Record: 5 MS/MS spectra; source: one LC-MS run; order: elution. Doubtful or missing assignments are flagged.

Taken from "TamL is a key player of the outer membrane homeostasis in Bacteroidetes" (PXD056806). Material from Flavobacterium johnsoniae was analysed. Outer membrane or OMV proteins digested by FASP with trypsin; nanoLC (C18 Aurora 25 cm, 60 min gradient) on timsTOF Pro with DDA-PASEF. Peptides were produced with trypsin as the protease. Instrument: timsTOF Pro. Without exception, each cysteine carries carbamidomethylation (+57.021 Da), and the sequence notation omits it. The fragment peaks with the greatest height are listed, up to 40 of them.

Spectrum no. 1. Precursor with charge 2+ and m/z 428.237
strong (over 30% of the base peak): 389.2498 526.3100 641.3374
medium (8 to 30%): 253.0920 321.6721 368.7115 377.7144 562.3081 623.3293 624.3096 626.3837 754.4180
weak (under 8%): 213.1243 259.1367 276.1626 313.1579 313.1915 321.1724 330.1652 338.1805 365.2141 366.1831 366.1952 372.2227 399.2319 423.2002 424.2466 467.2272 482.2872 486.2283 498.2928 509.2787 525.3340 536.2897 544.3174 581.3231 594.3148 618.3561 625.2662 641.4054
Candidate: TLDHITR (prob. 0.98)
Backbone bonds with an ion: 5 of 6
Peak assignments:
253.0920 int(DH)
259.1367 y2-NH3
276.1626 y2
321.1724 y5²⁺
330.1652 b3
368.7115 y6-H2O²⁺
372.2227 y3-NH3
377.7144 y6²⁺
389.2498 y3
467.2272 b4
509.2787 y4-NH3
526.3100 y4
562.3081 b5-H2O
623.3293 y5-H2O
624.3096 y5-NH3
641.3374 y5
754.4180 y6

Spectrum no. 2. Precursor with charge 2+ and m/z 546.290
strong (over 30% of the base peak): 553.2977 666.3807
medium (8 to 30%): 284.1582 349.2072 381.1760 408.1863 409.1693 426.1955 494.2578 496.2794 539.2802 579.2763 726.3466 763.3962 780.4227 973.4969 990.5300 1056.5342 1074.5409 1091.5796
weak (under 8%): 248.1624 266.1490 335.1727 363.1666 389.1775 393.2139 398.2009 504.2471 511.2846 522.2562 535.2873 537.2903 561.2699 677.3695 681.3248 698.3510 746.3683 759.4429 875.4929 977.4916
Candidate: TN(-nh3)INLGFTTK (prob. 0.50); or TNIN(-nh3)LGFTTK (prob. 0.20)
Too few site-determining ions to place the modification firmly.
Peak assignments (best match):
248.1624 y2
284.1582 a3
349.2072 y3
398.2009 a4
408.1863 b4-H2O
409.1693 b4-NH3
426.1955 b4
496.2794 y4
511.2846 a5
522.2562 b5-NH3
535.2873 y5-H2O
537.2903 precursor-H2O²⁺
539.2802 b5
553.2977 y5
579.2763 b6-NH3
666.3807 y6
726.3466 b7-NH3
763.3962 y7-NH3
780.4227 y7
875.4929 y8-H2O
973.4969 y9-NH3
990.5300 y9

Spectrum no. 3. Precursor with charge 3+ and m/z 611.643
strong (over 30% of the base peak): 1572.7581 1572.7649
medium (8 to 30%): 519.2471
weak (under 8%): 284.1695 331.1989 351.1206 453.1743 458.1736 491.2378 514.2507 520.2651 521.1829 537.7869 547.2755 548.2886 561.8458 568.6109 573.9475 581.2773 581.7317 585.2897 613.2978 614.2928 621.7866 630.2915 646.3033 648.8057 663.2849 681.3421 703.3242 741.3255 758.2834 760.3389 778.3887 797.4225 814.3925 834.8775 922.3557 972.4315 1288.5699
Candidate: LFPNSSNIYLHDTPSK (prob. 0.55)
Peak assignments:
331.1989 y3
547.2755 y5
613.2978 int(PNSSNI)
681.3421 y12²⁺
797.4225 y7
1572.7649 y14

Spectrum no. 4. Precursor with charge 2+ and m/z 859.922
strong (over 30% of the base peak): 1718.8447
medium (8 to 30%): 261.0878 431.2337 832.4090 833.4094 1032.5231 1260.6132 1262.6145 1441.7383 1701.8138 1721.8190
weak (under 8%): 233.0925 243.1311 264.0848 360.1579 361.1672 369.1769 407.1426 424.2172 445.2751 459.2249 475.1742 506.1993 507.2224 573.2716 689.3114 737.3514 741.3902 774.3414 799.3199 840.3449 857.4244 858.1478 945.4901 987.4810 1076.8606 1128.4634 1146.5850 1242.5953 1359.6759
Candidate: MEVVNNSIEEQ(deam)ANLK (prob. 0.90); or MEVVNNSIEEQAN(deam)LK (prob. 0.05)
Too few site-determining ions to place the modification firmly.
Backbone bonds with an ion: 8 of 14
Peak assignments (best match):
233.0925 a2
261.0878 b2
360.1579 b3
431.2337 a4
445.2751 y4
459.2249 b4
573.2716 b5
774.3414 b7
832.4090 y7
833.4094 y7+i
945.4901 y8
1032.5231 y9
1146.5850 y10
1242.5953 y11-H2O
1260.6132 y11
1359.6759 y12
1441.7383 y13-NH3

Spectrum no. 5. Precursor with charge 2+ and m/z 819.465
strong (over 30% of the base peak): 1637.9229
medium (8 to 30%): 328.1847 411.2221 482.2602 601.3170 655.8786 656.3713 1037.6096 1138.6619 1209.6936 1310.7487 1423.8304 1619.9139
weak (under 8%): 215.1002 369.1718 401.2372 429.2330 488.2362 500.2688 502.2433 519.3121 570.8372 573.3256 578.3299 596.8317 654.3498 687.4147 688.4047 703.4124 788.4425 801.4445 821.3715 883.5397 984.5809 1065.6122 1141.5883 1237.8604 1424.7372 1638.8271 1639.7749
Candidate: DVITATAT(-h2o)PVLQGITR (prob. 0.25)
Peak assignments:
215.1002 b2
328.1847 b3
401.2372 a4
411.2221 b4-H2O
429.2330 b4
482.2602 b5-H2O
500.2688 b5
519.3121 y10²⁺
573.3256 a6
596.8317 y12-NH3²⁺
601.3170 b6
654.3498 b7-H2O
655.8786 y13²⁺
687.4147 y6
703.4124 y14-H2O²⁺
883.5397 y8
1037.6096 y10
1138.6619 y11
1209.6936 y12
1310.7487 y13
1423.8304 y14
1637.9229 precursor